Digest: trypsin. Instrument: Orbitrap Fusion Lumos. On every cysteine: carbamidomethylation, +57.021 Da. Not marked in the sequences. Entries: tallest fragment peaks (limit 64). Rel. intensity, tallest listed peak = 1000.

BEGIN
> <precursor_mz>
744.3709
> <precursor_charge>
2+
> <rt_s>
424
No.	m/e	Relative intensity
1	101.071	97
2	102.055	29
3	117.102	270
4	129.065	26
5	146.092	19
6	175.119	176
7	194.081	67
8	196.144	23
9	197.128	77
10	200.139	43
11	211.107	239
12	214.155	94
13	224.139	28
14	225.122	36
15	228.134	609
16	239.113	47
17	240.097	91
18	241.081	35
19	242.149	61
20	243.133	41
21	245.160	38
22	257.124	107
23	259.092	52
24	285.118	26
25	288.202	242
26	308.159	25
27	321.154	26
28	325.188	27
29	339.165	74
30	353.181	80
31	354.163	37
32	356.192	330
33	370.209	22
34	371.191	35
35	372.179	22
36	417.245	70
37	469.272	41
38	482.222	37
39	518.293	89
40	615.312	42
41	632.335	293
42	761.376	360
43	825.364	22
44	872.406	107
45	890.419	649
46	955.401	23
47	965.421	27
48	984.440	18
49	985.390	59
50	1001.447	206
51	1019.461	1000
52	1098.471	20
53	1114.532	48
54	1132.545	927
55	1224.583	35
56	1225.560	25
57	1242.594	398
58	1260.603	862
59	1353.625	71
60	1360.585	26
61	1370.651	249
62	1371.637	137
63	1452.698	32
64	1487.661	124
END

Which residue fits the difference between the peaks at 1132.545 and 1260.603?
A gap of 128.058 fits glutamine (Q), residue mass 128.059.

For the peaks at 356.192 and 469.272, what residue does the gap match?
They sit 113.080 apart, and that matches leucine or isoleucine (L/I) (residue mass 113.084).

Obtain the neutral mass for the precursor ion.
Computed: 1486.727 Da. Method: (m/z − 1.00728) × 2.

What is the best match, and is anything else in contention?
1. VQQLEEENTELR 0.99

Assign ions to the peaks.
imm Q: 101.071
imm E: 102.055
y1+: 175.119
a2+: 200.139
b2-NH3+: 211.107
int(QL-CO): 214.155
int(LE-H2O): 225.122
b2+: 228.134
int(EE-H2O): 241.081
int(QL): 242.149
int(LE): 243.133
int(QQ): 257.124
int(EE): 259.092
y2+: 288.202
b3-NH3+: 339.165
int(QLE-H2O): 353.181
b3+: 356.192
int(QQL): 370.209
int(QLE): 371.191
y3+: 417.245
b4+: 469.272
y4+: 518.293
y5-NH3+: 615.312
y5+: 632.335
y6+: 761.376
y7-H2O+: 872.406
y7+: 890.419
y8-H2O+: 1001.447
y8+: 1019.461
y9-H2O+: 1114.532
y9+: 1132.545
y10-H2O+: 1242.594
y10+: 1260.603
y11-H2O+: 1370.651
y11-NH3+: 1371.637

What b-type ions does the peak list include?
b2, b3 and b4.

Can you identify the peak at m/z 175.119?
The peak at m/z 175.119 is assigned to y1+, which represents the last residue (R), charge 1+.

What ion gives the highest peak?
m/z 1019.461 is due to y8+, that is, the last 8 residues (EEENTELR), charge 1+.

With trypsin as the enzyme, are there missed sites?
None.